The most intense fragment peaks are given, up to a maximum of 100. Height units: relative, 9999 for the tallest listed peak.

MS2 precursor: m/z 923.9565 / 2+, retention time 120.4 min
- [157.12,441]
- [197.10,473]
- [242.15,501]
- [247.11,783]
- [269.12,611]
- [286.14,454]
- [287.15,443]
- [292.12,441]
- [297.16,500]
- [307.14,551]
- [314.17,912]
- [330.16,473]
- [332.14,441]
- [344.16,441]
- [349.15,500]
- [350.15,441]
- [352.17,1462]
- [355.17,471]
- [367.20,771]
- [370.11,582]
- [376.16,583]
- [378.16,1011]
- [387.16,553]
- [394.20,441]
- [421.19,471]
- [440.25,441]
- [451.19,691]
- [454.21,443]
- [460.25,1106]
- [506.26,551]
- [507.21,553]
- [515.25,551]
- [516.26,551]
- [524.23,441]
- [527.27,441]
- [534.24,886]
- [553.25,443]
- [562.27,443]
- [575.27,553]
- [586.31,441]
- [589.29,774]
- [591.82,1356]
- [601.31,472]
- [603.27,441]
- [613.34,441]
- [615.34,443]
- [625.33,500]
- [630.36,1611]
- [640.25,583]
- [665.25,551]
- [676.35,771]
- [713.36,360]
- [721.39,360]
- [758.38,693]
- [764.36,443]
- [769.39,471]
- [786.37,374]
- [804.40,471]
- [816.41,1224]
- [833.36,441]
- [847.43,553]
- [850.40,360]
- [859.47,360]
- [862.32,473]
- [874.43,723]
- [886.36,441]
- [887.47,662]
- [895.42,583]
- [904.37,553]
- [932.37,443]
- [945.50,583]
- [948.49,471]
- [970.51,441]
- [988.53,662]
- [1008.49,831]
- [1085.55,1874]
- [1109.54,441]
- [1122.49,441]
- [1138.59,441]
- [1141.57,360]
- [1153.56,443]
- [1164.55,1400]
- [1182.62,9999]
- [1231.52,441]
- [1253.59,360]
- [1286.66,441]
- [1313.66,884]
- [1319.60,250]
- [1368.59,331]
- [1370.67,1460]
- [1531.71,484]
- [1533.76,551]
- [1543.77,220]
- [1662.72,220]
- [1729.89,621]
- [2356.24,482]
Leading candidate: ALEYGMPPTAGEGIGIDR, probability 99%
Formula: C80H127N21O27S; Monoisotopic mass: 1845.8931 Da; Error: +2.9 ppm; Matched intensity: 37%; Bond coverage: 10 of 17; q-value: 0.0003
Interpreted peaks:
286.14 internal GID
314.17 b3
460.25 y4
516.26 b5-H2O
591.82 y12++
613.34 y6-NH3
630.36 y6
758.38 y15-H2O++
816.41 y8
887.47 y9
970.51 y10-H2O
988.53 y10
1085.55 y11
1182.62 y12
1313.66 y13
1370.67 y14
1533.76 y15

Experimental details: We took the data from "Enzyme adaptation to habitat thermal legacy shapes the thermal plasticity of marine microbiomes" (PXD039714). Conditions of this sample: organism: marine sediment microbial community; material: marine sediment proteome. Protease for the digest: trypsin. Mass spectrometer used: TripleTOF 5600.